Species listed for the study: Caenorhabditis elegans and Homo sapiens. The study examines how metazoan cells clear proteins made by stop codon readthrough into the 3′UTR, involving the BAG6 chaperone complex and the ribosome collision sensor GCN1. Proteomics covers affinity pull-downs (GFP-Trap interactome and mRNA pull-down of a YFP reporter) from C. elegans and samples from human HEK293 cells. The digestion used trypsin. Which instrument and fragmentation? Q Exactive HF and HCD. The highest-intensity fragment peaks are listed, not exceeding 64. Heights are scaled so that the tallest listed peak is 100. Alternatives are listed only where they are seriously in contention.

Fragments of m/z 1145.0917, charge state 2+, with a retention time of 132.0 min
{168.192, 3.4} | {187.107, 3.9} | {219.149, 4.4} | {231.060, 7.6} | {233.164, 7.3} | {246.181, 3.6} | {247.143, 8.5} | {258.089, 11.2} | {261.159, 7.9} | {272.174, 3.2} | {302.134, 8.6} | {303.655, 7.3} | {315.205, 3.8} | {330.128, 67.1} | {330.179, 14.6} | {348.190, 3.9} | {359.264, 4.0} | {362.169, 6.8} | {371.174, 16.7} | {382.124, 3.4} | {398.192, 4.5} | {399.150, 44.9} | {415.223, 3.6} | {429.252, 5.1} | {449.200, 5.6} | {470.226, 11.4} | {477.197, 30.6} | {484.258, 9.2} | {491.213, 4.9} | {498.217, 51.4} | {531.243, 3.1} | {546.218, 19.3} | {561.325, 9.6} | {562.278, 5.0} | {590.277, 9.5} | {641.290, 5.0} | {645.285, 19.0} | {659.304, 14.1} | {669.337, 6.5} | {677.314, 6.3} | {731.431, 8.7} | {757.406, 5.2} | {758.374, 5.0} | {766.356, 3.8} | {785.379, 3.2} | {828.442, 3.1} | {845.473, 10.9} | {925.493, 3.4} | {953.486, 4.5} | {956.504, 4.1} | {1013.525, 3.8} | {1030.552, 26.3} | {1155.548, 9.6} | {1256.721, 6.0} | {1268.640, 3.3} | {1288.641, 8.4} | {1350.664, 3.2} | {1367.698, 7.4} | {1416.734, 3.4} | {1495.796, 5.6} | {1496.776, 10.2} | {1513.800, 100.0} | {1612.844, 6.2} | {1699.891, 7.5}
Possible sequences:
#1 DDVFLSVPC[Carbamidomethyl]ILGQNGISDLVK [firm]
Modifications: carbamidomethylation on C9
Calculated monoisotopic mass: 2288.1722 Da
Precursor mass error: -1.5 ppm
Intensity explained: 66%
Bonds covered: 14 of 20
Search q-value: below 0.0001
Residues whose order the peaks leave open: G12-Q13, G15-I16, S17-D18, V20-K21
Ions assigned: 187.107 -> int(SV) | 219.149 -> int(VF-CO) | 231.060 -> b2 | 233.164 -> int(FL-CO) | 246.181 -> y2 | 247.143 -> int(VF) | 258.089 -> int(PC[Carbamidomethyl]) | 261.159 -> int(FL) | 302.134 -> a3 | 330.128 -> b3 | 330.179 -> int(FLS-H2O) | 348.190 -> int(FLS) | 359.264 -> y3 | 362.169 -> int(DVF) | 371.174 -> int(PC[Carbamidomethyl]I) | 449.200 -> a4 | 477.197 -> b4 | 484.258 -> int(PC[Carbamidomethyl]IL) | 561.325 -> y5 | 590.277 -> b5 | 659.304 -> b6-H2O | 669.337 -> int(PC[Carbamidomethyl]ILGQ) | 677.314 -> b6 | 731.431 -> y7 | 757.406 -> y14++ | 758.374 -> b7-H2O | 828.442 -> y8-NH3 | 845.473 -> y8 | 956.504 -> y9-NH3 | 1013.525 -> y10-NH3 | 1030.552 -> y10 | 1256.721 -> y12 | 1416.734 -> y13 | 1495.796 -> y14-H2O | 1496.776 -> y14-NH3 | 1513.800 -> y14 | 1612.844 -> y15 | 1699.891 -> y16